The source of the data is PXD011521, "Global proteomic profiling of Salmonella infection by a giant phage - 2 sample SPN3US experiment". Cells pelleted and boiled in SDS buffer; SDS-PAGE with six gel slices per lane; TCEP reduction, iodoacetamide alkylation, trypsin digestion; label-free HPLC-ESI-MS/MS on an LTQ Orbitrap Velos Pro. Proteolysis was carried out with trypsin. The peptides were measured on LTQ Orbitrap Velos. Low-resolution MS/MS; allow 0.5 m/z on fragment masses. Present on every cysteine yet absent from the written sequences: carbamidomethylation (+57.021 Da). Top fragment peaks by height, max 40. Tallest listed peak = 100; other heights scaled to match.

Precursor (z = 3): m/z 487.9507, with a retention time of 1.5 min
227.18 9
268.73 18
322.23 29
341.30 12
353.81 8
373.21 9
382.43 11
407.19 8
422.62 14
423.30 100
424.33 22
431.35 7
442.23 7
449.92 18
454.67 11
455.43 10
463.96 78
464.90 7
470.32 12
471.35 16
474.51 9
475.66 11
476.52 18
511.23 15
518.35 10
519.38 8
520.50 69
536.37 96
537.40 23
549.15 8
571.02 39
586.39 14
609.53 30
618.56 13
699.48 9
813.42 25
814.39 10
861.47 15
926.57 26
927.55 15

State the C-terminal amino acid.
Arginine, R.

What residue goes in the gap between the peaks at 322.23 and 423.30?
With a residue mass of 101.05, threonine (T) matches the gap of 101.07.

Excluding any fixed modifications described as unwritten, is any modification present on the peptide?
No, none to report.

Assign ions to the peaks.
b2: 227.18
y4 2+: 268.73
y2: 322.23
b3: 341.30
y6 2+: 353.81
y7 2+: 382.43
b9 2+: 407.19
y3: 423.30
b4: 442.23
b10 2+: 463.96
a5: 471.35
y10 2+ or b11-H2O 2+: 511.23
y4-H2O: 518.35
b11 2+: 520.50
y4: 536.37
y4 iso1: 537.40
b12 2+: 571.02
b6: 586.39
y12-H2O 2+: 609.53
y12 2+: 618.56
b7: 699.48
b9: 813.42
b9 iso1: 814.39
b10: 926.57
b10 iso1: 927.55

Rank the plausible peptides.
LLNTGSLGGLLTFR (98%)

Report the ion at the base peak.
mz=423.30; ion=y3; description=the last 3 residues (TFR), charge 1+

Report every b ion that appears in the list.
b2, b3, b4, b6, b7, b9, b10, b11 and b12.